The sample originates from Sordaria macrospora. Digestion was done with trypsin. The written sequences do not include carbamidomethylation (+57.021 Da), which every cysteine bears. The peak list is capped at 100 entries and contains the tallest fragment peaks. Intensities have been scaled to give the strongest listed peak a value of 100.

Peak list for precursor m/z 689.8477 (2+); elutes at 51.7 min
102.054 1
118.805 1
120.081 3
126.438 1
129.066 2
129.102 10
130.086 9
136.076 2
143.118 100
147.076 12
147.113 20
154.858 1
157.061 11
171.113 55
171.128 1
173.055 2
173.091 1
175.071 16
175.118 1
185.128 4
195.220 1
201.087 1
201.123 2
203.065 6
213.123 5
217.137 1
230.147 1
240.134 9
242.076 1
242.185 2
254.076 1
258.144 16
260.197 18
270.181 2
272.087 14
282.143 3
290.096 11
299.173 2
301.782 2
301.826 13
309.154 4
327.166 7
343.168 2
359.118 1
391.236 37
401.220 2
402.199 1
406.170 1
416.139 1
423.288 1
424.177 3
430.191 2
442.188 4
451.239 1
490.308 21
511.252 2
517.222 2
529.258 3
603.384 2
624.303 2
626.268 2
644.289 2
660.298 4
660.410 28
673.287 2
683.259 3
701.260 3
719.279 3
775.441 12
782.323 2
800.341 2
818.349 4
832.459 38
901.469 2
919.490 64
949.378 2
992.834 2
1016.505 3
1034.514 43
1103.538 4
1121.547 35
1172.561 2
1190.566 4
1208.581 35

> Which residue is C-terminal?
K, that is, lysine.

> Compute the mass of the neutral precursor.
1377.681 Da, calculated as (m/z − 1.00728) × 2.

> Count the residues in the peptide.
14 residues.

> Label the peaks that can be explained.
147.11 y1, 260.20 y2, 391.24 y3, 490.31 y4, 603.38 y5, 660.41 y6, 775.44 y7, 832.46 y8, 919.49 y9, 1034.51 y10, 1121.55 y11, 1208.58 y12, 171.11 b2, 258.14 b3, 719.28 b8, 129.10 y1-H2O, 130.09 y1-NH3, 242.19 y2-H2O, 901.47 y9-H2O, 451.24 y9-H2O++, 1016.51 y10-H2O, 1103.54 y11-H2O, 1190.57 y12-H2O, 240.13 b3-H2O, 327.17 b4-H2O, 442.19 b5-H2O, 143.12 a2, 230.15 a3, 147.08 int SS-CO, 157.06 int SS-H2O, 173.06 int GN[+0.9840], 175.07 int SS, 201.12 int LS, 203.07 int SD, 270.18 int GLV, 272.09 int SSD-H2O, 290.10 int SSD, 401.22 int GLVM

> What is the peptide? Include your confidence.
GLSSDSGN[+0.9840]GLVMLK
Posterior probability: 99%
Other possibilities: n/a